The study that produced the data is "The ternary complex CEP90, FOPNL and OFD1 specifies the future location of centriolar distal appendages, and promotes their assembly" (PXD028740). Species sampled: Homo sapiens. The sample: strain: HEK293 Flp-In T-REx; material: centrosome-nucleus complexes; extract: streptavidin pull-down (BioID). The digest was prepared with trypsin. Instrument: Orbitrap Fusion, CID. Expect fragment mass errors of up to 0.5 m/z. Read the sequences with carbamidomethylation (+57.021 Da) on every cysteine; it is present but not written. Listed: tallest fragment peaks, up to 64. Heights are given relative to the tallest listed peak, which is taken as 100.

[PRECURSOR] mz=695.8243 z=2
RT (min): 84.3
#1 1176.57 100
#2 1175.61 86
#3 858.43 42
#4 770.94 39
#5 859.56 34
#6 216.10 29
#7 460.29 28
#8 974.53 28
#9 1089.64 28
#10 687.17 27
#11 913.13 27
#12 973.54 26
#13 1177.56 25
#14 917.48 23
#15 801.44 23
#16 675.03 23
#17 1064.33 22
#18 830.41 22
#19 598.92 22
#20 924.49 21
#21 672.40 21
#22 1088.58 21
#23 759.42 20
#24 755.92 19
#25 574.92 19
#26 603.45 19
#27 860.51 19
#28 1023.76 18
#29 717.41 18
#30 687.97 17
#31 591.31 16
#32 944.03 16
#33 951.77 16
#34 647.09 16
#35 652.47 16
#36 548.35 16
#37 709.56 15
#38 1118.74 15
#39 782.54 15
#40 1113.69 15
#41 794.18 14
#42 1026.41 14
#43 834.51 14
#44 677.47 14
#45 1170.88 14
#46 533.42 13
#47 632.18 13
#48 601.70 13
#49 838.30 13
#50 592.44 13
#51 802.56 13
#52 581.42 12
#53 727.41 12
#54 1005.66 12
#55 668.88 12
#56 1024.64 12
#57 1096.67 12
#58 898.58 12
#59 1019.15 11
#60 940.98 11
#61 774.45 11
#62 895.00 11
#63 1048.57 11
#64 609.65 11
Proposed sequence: SQSDDGPIMWVR
ID confidence: 99%
Calculated mass: 1389.6347 Da | Precursor error: -0.5 ppm | Share of listed intensity explained: 23% | Bond coverage: 8 of 11 | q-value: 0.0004 | Protein: Lysine-specific demethylase 9 (RSBN1, Q5VWQ0) | Taxon: Homo sapiens | Order taken from the database: P7-I8, W10-R12
Fragment assignments:
- b2, 216.10
- y3, 460.29
- y4, 591.31
- y11 2+, 652.47
- y6, 801.44
- y6 isotope, 802.56
- y7, 858.43
- y8, 973.54
- y9, 1088.58
- y10, 1175.61